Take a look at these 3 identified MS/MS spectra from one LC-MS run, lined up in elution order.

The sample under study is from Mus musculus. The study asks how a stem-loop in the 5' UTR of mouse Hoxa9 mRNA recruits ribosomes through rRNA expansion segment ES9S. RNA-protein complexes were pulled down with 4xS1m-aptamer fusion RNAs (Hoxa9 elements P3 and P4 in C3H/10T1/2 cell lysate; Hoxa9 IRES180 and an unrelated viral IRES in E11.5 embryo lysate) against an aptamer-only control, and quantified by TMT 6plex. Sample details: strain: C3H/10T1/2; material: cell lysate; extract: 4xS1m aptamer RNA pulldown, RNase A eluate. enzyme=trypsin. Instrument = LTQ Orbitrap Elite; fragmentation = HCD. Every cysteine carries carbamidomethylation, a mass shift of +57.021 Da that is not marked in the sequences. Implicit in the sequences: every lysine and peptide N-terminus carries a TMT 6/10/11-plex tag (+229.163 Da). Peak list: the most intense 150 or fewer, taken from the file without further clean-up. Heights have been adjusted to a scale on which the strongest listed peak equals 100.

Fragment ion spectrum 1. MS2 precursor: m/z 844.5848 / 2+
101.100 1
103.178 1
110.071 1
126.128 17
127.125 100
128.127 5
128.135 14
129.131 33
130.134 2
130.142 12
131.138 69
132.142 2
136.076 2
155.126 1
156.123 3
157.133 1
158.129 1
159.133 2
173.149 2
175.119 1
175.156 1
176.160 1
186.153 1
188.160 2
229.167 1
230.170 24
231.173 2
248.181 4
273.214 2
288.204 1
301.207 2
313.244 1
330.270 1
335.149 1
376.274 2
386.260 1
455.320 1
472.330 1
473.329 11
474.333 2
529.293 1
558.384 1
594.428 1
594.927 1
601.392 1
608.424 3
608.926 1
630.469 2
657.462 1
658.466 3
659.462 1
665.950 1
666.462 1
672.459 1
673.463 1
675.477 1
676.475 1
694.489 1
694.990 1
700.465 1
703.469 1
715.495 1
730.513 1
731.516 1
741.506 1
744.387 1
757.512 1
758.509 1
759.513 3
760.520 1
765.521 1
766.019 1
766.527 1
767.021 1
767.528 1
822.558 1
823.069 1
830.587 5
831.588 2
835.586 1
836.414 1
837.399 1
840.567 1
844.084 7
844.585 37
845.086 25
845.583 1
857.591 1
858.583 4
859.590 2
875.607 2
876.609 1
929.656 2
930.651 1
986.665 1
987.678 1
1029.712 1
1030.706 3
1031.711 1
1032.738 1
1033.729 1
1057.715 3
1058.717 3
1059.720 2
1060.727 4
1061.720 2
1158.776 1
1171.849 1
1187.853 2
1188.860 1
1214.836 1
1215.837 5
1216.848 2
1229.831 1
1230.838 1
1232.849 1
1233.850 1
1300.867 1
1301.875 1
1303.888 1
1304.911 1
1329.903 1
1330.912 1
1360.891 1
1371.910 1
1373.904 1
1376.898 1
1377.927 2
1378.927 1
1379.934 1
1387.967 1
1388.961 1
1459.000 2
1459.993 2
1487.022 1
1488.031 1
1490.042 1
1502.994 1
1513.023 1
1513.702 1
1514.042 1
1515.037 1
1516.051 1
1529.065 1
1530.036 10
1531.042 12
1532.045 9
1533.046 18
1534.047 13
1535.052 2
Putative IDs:
* AKTVKPK (prob. 98%)
Modified residues: only the fixed ones | Calculated mass: 1687.1532 Da | Precursor mass error: +1.1 ppm | Stretches of unproven order: none
Assigned peaks:
mz,ion
126.128,tag reporter
127.125,tag reporter
128.127,tag reporter
128.135,tag reporter
129.131,tag reporter
130.134,tag reporter
130.142,tag reporter
131.138,tag reporter
132.142,tag reporter isotope
230.170,whole tag
231.173,whole tag isotope
273.214,a1
301.207,b1
376.274,y1
455.320,y2-H2O
473.329,y2
474.333,y2 isotope
558.384,int. KTV
608.424,b5++
608.926,b5++ isotope
630.469,a2
658.466,b2
694.489,y6++
694.990,y6++ isotope
731.516,a3
741.506,b3-H2O
759.513,b3
760.520,b3 isotope
830.587,y3
831.588,y3 isotope
835.586,prec-H2O++
840.567,b4-H2O
844.585,prec++
845.086,prec++ isotope
845.583,prec++ 2nd isotope
858.583,b4
859.590,b4 isotope
929.656,y4
930.651,y4 isotope
1030.706,y5
1031.711,y5 isotope
1187.853,a5
1188.860,a5 isotope
1215.837,b5
1216.848,b5 isotope
1387.967,y6
1388.961,y6 isotope

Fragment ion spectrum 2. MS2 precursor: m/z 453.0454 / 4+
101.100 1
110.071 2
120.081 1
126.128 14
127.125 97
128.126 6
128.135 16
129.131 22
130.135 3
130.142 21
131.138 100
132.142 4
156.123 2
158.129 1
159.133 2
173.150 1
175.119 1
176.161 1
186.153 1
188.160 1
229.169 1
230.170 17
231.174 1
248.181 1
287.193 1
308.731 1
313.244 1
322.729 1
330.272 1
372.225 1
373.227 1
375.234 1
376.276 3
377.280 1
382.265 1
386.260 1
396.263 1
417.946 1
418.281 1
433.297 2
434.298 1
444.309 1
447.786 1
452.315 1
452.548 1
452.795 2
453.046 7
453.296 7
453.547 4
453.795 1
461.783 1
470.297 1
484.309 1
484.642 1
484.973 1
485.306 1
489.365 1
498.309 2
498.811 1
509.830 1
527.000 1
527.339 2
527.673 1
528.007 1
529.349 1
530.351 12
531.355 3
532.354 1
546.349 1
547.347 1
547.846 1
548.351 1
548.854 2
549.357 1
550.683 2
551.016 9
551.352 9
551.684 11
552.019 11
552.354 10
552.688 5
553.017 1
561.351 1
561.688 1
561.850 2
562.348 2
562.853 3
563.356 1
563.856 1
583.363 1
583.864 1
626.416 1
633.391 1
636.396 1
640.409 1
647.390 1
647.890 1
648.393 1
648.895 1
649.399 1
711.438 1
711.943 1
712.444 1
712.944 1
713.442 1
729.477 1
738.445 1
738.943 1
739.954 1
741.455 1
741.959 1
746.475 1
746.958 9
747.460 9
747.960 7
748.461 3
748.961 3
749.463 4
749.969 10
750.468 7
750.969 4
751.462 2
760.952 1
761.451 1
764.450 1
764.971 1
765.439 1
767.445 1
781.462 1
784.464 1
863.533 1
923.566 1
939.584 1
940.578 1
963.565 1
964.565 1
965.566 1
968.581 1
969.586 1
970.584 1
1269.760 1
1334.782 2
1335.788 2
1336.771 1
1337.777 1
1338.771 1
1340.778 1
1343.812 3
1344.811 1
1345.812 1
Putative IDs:
* GKFMKPGK (prob. 90%)
Modified residues: only the fixed ones | Calculated mass: 1808.1518 Da | Precursor mass error: +0.4 ppm | Organism: Mus musculus | Stretches of unproven order: none
Assigned peaks:
mz,ion
120.081,imm F
126.128,tag reporter
127.125,tag reporter
128.126,tag reporter
128.135,tag reporter
129.131,tag reporter
130.135,tag reporter
130.142,tag reporter
131.138,tag reporter
132.142,tag reporter isotope
230.170,whole tag
231.174,whole tag isotope
287.193,b1
322.729,b2++
376.276,y1
377.280,y1 isotope
396.263,b3++
433.297,y2
434.298,y2 isotope
444.309,y4++
453.046,prec++++
453.296,prec++++ isotope
453.547,prec++++ 2nd isotope
453.795,prec++++ 3rd isotope
461.783,b4++
509.830,y5++
530.351,y3
531.355,y3 isotope
532.354,y3 2nd isotope
583.363,y6++
583.864,y6++ isotope
640.409,b5++

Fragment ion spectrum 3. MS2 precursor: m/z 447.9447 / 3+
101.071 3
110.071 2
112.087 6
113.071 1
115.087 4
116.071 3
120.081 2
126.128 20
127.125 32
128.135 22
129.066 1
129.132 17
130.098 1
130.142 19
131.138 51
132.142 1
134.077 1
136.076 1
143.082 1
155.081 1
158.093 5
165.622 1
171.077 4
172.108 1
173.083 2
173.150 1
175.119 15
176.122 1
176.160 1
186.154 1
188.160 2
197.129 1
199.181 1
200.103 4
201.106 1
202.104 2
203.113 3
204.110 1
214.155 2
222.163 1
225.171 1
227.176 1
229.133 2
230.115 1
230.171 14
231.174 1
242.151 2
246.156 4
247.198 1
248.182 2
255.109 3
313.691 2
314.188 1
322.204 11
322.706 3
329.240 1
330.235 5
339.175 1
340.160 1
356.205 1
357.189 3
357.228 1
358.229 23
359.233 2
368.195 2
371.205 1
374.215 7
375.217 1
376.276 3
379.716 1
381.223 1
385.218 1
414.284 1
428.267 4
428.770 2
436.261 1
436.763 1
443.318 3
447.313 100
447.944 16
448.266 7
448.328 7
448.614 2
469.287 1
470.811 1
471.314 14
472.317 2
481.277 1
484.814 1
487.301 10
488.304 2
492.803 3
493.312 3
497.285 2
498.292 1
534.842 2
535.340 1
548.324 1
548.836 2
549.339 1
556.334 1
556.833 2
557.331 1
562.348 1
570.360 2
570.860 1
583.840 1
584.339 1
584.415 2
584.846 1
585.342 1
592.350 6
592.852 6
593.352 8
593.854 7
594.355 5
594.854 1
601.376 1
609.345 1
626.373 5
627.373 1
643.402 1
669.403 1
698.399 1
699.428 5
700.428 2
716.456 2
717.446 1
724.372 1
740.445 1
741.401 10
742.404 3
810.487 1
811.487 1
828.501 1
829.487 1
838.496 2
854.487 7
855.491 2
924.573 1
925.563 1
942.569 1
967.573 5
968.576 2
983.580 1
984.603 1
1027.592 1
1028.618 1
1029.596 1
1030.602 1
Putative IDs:
* QLLDRLQAR (prob. 99%)
Modified residues: only the fixed ones | Calculated mass: 1340.8091 Da | Precursor mass error: +2.3 ppm | Organism: Mus musculus | Stretches of unproven order: none
Assigned peaks:
mz,ion
101.071,imm Q
112.087,imm R-NH3
126.128,tag reporter
127.125,tag reporter
128.135,tag reporter
129.132,tag reporter
130.142,tag reporter
131.138,tag reporter
132.142,tag reporter isotope
158.093,y1-NH3
172.108,int. QA-CO
175.119,y1
176.122,y1 isotope
199.181,int. LL-CO
200.103,int. QA
201.106,int. QA isotope
214.155,int. LQ-CO
227.176,int. LL
229.133,y2-NH3
230.171,whole tag
231.174,whole tag isotope
242.151,int. LQ
246.156,y2
313.691,y5-NH3++
322.204,y5++
322.706,y5++ isotope
330.235,a1
356.205,y3-H2O
357.189,y3-NH3
358.229,b1
359.233,b1 isotope
371.205,y6-NH3++
374.215,y3
375.217,y3 isotope
379.716,y6++
385.218,int. LDR
428.267,b5++
428.770,b5++ isotope
436.261,y7++
436.763,y7++ isotope
443.318,a2
447.944,prec+++
469.287,y4-H2O
471.314,b2
472.317,b2 isotope
484.814,b6++
487.301,y4
488.304,y4 isotope
492.803,y8++
548.836,b7++
549.339,b7++ isotope
626.373,y5-NH3
627.373,y5-NH3 isotope
643.402,y5
699.428,b4
700.428,b4 isotope
741.401,y6-NH3
742.404,y6-NH3 isotope
838.496,b5-NH3
854.487,y7-NH3
855.491,y7-NH3 isotope
967.573,y8-NH3
968.576,y8-NH3 isotope
984.603,y8